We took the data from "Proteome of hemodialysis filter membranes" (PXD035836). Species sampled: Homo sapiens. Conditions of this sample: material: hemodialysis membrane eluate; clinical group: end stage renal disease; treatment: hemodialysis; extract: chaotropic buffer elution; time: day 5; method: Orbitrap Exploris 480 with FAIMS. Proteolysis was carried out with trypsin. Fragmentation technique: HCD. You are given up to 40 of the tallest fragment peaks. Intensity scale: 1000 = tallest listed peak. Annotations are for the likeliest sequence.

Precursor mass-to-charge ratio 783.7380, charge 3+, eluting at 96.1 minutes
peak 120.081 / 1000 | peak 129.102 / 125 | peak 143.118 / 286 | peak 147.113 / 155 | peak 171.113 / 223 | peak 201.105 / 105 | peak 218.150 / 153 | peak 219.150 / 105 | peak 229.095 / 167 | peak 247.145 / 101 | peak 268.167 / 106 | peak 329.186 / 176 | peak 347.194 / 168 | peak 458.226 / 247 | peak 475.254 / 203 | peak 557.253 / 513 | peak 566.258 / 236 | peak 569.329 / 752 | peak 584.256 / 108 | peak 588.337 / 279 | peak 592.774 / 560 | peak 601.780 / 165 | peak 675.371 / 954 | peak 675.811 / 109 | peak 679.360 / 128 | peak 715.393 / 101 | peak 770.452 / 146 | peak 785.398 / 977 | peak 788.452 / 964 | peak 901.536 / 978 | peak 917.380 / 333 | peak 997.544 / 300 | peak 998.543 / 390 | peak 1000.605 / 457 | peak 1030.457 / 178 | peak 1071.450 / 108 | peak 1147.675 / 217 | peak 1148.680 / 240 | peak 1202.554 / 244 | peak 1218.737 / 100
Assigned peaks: imm(F) 120.081, y8 901.536, y7 788.452, y6 675.371, b11-18^2 592.774, b10-18^2 557.253, y9 1000.605, b8 917.380, y5 588.337, y4-17 458.226, b11 1202.554, y10 13C 1148.680, b10^2 566.258, y10 1147.675, y4 475.254, b9 1030.457, y3-18 329.186, y3 347.194, b2 229.095, b11^2 601.780, y1 147.113, y2 218.150, y1-18 129.102, int. FV-28 219.150, int. FV 247.145
Sequence: NNNEKDMALTAFVLISLQEAK
Chance of being right: 90%
Could also be: none close
Modified residues: none
Formula: C102H169N27O34S
Error: -5.3 ppm
Cleavages seen: 14 of 20
Source protein: Complement C3 (C3, P01024)
Residues: 1135-1155
Species: Homo sapiens